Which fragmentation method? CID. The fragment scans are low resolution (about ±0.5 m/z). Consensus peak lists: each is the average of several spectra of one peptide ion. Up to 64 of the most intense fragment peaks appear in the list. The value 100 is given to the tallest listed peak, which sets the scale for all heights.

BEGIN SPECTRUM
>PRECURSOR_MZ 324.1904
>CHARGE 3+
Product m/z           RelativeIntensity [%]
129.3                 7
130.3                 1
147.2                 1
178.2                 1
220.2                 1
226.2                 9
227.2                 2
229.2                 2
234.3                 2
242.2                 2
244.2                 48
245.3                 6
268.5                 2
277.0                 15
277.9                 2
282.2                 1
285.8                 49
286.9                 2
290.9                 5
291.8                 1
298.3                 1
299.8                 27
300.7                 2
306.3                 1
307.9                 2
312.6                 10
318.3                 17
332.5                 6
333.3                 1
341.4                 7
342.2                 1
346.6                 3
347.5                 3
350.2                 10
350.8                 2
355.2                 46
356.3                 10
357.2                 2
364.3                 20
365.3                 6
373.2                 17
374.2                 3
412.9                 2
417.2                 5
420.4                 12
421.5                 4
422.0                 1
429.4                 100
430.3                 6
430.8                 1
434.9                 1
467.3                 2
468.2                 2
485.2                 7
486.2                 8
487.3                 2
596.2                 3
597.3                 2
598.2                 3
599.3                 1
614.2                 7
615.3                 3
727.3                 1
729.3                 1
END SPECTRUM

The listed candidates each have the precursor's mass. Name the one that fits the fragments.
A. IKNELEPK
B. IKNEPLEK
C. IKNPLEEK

Candidate A. The b and y ions that match come to 18 for A, 13 for B and 11 for C.

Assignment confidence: 0.99
Peak identities:
ion	m/z
y2	244.2
y3	373.2
y4	486.2
y7 2+	429.4
b4	485.2
b5 2+	299.8
b6 2+	364.3
y2-H2O	226.2
y7-H2O 2+	420.4
b6-H2O 2+ or y3-H2O	355.2
p-H2O 3+	318.3
y3 isotope	374.2
y4 isotope	487.3